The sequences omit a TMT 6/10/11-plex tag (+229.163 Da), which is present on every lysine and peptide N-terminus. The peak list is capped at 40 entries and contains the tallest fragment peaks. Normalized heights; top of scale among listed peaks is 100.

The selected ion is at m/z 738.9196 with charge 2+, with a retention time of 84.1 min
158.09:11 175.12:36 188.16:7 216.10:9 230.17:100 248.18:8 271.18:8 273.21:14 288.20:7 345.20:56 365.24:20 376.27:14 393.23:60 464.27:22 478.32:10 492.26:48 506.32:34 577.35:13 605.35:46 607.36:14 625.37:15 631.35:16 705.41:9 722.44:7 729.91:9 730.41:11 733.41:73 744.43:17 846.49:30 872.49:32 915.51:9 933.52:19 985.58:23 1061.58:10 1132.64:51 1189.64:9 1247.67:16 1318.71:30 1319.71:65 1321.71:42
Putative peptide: DFIQLSQQLR
Chance of being right: 99%
Also possible: none found
Elemental formula: C63[13C]4H110N17[15N]O19
Backbone bonds with an ion: 9 of 9
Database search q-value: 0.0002
Protein's organism: Drosophila melanogaster
Measured neutral mass: 1475.825 Da
Residues whose order the peaks leave open: none
Fragment annotation:
158.09 11 y1-NH3+
175.12 36 y1+
188.16 7 ?
216.10 9 int. SQ
230.17 100 cleaved tag
248.18 8 ?
271.18 8 y2-NH3+
273.21 14 ?
288.20 7 y2+
345.20 56 b1+
365.24 20 ?
376.27 14 ?
393.23 60 ?
464.27 22 a2+
478.32 10 ?
492.26 48 b2+
506.32 34 ?
577.35 13 a3+
605.35 46 b3+
607.36 14 ?
625.37 15 ?
631.35 16 y5+
705.41 9 a4+
722.44 7 ?
729.91 9 p-H2O++
730.41 11 p-NH3++
733.41 73 b4+
744.43 17 y6+
846.49 30 b5+
872.49 32 y7+
915.51 9 b6-H2O+
933.52 19 b6+
985.58 23 y8+
1061.58 10 b7+
1132.64 51 y9+
1189.64 9 b8+
1247.67 16 ?
1318.71 30 ?
1319.71 65 ?
1321.71 42 ?

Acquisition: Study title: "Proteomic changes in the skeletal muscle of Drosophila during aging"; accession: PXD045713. The origin of the sample is Drosophila melanogaster. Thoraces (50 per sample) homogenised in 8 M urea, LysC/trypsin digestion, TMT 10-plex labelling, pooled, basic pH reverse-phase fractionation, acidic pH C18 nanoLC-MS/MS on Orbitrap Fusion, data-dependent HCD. The enzyme used for digestion was trypsin. Run on Orbitrap Fusion, fragmented with HCD.